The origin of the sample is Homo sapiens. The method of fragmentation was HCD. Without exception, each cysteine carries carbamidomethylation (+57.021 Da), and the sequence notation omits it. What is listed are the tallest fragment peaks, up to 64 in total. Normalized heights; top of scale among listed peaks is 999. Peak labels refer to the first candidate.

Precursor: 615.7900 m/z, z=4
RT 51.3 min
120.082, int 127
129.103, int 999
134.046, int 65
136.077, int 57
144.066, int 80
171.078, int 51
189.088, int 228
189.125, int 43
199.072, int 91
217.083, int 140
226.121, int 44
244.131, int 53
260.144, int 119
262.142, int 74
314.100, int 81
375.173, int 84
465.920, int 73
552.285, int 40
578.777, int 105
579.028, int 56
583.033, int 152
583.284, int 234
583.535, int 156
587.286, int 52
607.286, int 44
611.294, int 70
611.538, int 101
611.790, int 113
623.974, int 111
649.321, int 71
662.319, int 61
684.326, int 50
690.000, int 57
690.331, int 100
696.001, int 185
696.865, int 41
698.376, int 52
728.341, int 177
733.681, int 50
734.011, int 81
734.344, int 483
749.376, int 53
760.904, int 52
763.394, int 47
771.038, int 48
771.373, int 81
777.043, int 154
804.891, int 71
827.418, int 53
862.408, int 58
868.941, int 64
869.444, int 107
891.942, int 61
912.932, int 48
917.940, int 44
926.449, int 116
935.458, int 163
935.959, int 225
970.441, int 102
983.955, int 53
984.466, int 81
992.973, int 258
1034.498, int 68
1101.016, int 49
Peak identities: 120.082: imm. F | 134.046: y1 | 189.088: y3++ | 199.072: DT-H2O internal | 217.083: DT internal | 244.131: y2-H2O | 260.144: b2 | 262.142: y2 | 375.173: b3 | 465.920: y11+++ | 583.033: y19++++ | 583.284: y19++++ 13C | 583.535: y19++++ 13C2 | 611.294: p-H2O++++ | 611.538: p-NH3++++ | 611.790: p-NH3++++ 13C | 623.974: y15+++ | 662.319: y16+++ | 696.001: y17+++ | 698.376: y11++ | 733.681: b18+++ | 734.011: b18+++ 13C | 734.344: y18+++ | 777.043: y19+++ | 827.418: y13++ | 891.942: y14++ | 926.449: y15-H2O++ | 935.458: y15++ | 935.959: y15++ 13C | 984.466: y16-NH3++ | 992.973: y16++ | 1034.498: y17-H2O++ | 1101.016: y18++
Suggested sequence: MKDTDSEEEIREAFRVFDKD
Confidence: high, 99%
Modifications: none
Precursor neutral mass: 2459.131 Da